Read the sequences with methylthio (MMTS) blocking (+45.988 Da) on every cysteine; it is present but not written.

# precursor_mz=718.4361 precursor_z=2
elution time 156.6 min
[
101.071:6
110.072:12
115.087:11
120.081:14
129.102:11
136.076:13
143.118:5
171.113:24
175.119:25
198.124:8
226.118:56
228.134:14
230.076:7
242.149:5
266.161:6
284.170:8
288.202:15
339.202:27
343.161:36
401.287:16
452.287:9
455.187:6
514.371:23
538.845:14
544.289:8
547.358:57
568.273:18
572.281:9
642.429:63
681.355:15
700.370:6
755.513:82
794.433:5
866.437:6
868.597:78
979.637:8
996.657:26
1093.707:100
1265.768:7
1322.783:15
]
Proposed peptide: IGGDPQLIQLLIR
Match confidence: 99%
Close rivals: none found
Mods: none | Elemental formula: C65H114N18O18 | Error: +1.3 ppm | Share of listed intensity explained: 87% | Backbone bonds with an ion: 12 of 12 | From protein: Phosphate system positive regulatory protein PHO81 (PHO81, P17442) | Location: 567-579 | Species: Saccharomyces cerevisiae | Residues whose order the peaks leave open: none
Matched peaks:
101.071 → Q immonium
143.118 → a2
171.113 → b2
175.119 → y1
198.124 → internal PQ-28
226.118 → internal PQ
228.134 → b3
230.076 → internal GGD
242.149 → internal QL
288.202 → y2
339.202 → internal PQL
343.161 → b4
401.287 → y3
452.287 → internal PQLI
514.371 → y4
538.845 → y9-17^2+
547.358 → y9^2+
568.273 → b6
642.429 → y5
681.355 → b7
755.513 → y6
794.433 → b8
868.597 → y7
979.637 → y8-17
996.657 → y8
1093.707 → y9
1322.783 → y12

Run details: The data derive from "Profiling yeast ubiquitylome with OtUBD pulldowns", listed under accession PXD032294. Taxon: Saccharomyces cerevisiae. The sample: material: whole cell lysate, affinity pulldown eluate; medium: YPD; time: mid-exponential phase. The protease here was trypsin. The measurements were made on Q Exactive.